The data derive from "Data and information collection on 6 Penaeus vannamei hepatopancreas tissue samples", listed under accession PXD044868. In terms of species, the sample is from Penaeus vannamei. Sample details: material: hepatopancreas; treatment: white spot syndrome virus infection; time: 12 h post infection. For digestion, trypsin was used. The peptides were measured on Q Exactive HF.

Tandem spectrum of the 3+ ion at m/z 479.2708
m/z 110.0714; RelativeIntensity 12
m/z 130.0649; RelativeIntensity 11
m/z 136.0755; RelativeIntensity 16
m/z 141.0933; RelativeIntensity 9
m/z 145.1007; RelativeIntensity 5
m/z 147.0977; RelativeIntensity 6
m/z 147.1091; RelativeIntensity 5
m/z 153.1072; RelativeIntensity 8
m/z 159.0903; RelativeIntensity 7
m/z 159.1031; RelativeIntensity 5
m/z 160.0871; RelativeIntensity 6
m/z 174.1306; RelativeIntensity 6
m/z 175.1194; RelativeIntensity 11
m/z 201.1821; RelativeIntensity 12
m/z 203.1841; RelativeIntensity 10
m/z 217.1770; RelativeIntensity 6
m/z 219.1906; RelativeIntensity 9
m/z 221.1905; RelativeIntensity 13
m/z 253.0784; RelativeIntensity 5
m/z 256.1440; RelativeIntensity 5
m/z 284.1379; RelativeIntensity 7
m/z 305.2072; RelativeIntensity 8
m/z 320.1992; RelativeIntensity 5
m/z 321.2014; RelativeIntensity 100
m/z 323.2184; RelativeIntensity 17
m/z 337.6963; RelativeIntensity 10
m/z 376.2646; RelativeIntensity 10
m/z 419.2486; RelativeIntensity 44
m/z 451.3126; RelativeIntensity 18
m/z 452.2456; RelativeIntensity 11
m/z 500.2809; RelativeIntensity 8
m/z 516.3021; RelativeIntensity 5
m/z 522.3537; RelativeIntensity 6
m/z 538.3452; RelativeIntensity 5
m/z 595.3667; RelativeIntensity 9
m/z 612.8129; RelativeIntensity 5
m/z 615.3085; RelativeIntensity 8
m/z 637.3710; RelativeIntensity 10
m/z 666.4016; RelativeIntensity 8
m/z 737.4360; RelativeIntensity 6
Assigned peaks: 136.0755 = Y immonium, 451.3126 = y1, 452.2456 = b1, 522.3537 = y2, 615.3085 = b2, 637.3710 = y3
Best candidate: (itraq8)-M(ox)YALDAK(itraq8)
Assignment confidence: high
Modified residues: an iTRAQ 8-plex tag on the N-terminus, oxidation on M1 and an iTRAQ 8-plex tag on K7
Elemental formula: C50[13C]14H106N14[15N]2O18S
Precursor mass error: -6.7 ppm
Explained intensity: 15%
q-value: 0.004
Source protein: Succinate--CoA ligase [ADP-forming] subunit beta, mitochondrial (C7M84_000500, A0A3R7SY44)
Location: 255-261
Protein's organism: Penaeus vannamei
Observed mass: 1434.791 Da